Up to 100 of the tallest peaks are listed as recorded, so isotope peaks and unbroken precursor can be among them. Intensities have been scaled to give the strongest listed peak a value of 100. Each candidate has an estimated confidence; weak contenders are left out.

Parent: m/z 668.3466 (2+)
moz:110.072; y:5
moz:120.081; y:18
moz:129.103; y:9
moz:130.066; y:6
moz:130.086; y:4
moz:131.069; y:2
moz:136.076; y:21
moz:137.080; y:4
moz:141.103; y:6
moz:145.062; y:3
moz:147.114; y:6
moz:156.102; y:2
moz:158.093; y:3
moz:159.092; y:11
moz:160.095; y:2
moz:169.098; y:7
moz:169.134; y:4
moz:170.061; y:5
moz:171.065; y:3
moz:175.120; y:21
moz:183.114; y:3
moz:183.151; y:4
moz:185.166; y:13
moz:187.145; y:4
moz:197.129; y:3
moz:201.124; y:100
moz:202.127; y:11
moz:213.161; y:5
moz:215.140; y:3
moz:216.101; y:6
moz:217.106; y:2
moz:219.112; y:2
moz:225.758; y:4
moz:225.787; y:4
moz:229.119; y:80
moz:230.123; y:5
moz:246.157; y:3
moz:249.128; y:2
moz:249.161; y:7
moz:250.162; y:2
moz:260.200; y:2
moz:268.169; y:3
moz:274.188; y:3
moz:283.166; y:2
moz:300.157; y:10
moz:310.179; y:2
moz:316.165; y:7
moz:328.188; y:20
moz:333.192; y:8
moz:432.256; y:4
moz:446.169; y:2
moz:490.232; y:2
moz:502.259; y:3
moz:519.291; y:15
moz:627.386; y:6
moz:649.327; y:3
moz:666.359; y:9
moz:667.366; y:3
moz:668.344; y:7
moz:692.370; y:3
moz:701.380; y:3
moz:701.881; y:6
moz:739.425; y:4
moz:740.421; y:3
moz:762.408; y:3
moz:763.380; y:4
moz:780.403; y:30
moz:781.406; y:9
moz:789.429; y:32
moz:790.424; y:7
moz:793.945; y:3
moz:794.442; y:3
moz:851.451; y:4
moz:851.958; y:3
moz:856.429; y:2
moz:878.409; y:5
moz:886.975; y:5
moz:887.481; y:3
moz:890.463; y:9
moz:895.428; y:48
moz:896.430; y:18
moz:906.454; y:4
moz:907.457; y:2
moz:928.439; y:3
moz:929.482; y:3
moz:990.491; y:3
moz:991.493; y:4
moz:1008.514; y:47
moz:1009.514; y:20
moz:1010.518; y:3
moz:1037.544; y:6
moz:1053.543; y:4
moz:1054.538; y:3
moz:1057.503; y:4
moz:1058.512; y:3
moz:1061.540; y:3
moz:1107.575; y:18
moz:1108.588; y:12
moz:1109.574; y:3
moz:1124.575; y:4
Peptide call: DIVLDNFSVSAR
Reliability: 0.99
Runners-up: none found
Mods: none
Formula: C58H94N16O20
Calculated mass: 1334.6830 Da
Mass error: -3.3 ppm
Intensity explained: 63%
Cleavages seen: 10 of 11
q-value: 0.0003
Peak assignments: [(120.081, "imm(F)"), (158.093, "y1-NH3"), (175.120, "y1"), (185.166, "internal IV-CO"), (201.124, "a2"), (202.127, "a2 isotope"), (213.161, "internal IV"), (229.119, "b2"), (230.123, "b2 isotope"), (246.157, "y2"), (310.179, "b3-H2O"), (316.165, "y3-NH3"), (328.188, "b3"), (333.192, "y3"), (432.256, "y4"), (490.232, "internal LDNF"), (502.259, "y5-NH3"), (519.291, "y5"), (649.327, "y6-NH3"), (666.359, "y6"), (667.366, "y6 isotope"), (763.380, "y7-NH3"), (780.403, "y7"), (781.406, "y7 isotope"), (878.409, "y8-NH3"), (895.428, "y8"), (896.430, "y8 isotope"), (991.493, "y9-NH3"), (1008.514, "y9"), (1009.514, "y9 isotope"), (1010.518, "y9 2nd isotope"), (1107.575, "y10"), (1108.588, "y10 isotope")]

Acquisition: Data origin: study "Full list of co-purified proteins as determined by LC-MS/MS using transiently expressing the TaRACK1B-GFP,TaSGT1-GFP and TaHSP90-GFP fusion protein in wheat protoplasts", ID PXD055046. The sample is from Triticum aestivum. The sample: material: protoplasts; genotype: transient expression of TaSGT1-GFP; treatment: bait TaSGT1-GFP; time: 16 h after transfection; extract: immunoprecipitation eluate. Digestion protease: trypsin. MS2 fragmentation method: HCD.